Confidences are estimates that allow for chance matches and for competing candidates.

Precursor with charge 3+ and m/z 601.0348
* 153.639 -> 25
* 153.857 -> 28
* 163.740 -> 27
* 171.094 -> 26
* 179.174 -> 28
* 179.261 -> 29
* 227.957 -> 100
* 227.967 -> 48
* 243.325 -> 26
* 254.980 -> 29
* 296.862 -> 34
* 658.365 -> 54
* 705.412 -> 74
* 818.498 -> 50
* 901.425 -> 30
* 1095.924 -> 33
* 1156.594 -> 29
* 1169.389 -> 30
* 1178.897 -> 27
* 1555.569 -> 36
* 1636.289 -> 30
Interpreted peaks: 658.365 y7 | 705.412 b4 | 818.498 b5 +I
Proposed peptide: (+229.16)-YIAQIIVLGAQAVGR
How sure: weak, 60%
Next best: none found
Measured neutral mass: 1800.083 Da

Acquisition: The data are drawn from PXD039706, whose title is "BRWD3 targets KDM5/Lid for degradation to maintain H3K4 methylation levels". Sample origin: Drosophila melanogaster. Sample conditions: material: embryos; time: 18-24 h after egg laying; extract: anti-HA immunoprecipitation; mixed conditions: BRWD3-HA IP and Oregon-R control IP, 3 replicates each. The protease here was trypsin. The fragmentation method was HCD, and the measurements were made on Orbitrap Fusion.